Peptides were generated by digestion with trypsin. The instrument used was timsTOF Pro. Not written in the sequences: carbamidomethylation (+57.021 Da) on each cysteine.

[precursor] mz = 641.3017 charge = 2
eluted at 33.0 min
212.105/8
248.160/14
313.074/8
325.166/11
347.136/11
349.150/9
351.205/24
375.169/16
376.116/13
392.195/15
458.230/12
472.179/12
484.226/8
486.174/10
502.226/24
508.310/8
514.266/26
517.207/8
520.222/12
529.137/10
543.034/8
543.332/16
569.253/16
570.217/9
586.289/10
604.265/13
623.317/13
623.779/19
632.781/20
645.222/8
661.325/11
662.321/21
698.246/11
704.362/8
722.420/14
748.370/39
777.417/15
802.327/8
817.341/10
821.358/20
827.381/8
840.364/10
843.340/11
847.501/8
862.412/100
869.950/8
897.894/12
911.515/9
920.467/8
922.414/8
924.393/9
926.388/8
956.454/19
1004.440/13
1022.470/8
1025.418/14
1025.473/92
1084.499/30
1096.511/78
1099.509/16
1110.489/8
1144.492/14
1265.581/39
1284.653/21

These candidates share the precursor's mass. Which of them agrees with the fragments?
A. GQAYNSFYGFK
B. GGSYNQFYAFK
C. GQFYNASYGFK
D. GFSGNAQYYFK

The answer is A, GQAYNSFYGFK.

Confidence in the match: 99%
Assigned peaks: y(3) 351.205, y(4) 514.266, y(6) 748.370, y(7) 862.412, y(8) 1025.473, y(9) 1096.511, b(5)-NH3 517.207, precursor-NH3 2+ 632.781, int(AYN) 349.150